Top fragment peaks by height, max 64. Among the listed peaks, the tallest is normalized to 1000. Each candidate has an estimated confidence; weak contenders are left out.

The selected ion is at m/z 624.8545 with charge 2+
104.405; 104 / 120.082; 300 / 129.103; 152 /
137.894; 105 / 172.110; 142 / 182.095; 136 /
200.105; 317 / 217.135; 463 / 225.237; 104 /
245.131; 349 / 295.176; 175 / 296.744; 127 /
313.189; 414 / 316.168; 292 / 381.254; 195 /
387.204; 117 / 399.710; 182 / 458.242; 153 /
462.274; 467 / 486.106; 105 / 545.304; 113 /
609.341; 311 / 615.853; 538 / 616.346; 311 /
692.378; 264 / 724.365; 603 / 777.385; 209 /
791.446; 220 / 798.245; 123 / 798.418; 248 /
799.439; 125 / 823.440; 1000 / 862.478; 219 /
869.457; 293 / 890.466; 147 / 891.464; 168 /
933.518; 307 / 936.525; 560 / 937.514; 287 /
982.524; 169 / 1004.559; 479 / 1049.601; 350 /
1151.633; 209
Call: QALIVDFLSSR
ID confidence: 0.99
Modifications: none
Chemical formula: C56H93N15O17
Explained intensity: 51%
Protein: Methyltransferase type 11 (C3Y92_09175, A0A4P6HKD7)
Protein positions: 157-167
Residues whose order the peaks leave open: Q1-A2, L8-R11
Fragment assignments: 120.082 -> immonium F | 172.110 -> a2 | 182.095 -> b2-H2O | 200.105 -> b2 | 245.131 -> y2-NH3 | 295.176 -> b3-H2O | 313.189 -> b3 | 462.274 -> y4 | 609.341 -> y5 | 615.853 -> prec-H2O^2 | 616.346 -> prec-NH3^2 | 724.365 -> y6 | 823.440 -> y7 | 936.525 -> y8 | 1049.601 -> y9
Probable second peptide in the scan: PFAAAVFADLAR (2+, m/z 624.85): 316.168 -> b3 | 387.204 -> b4 | 458.242 -> b5 | 692.378 -> y6 | 791.446 -> y7 | 933.518 -> y9 | 1004.559 -> y10 | 1151.633 -> y11

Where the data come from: Recorded for this sample: material: cells; genotype: wild type; treatment: electron donor: ethanol; dose: 20 mM; medium: sulfate basal medium with cobalt and vitamin B12; time: mid-exponential phase. Protease used: trypsin. Instrument = Orbitrap Exploris 480; fragmentation = HCD.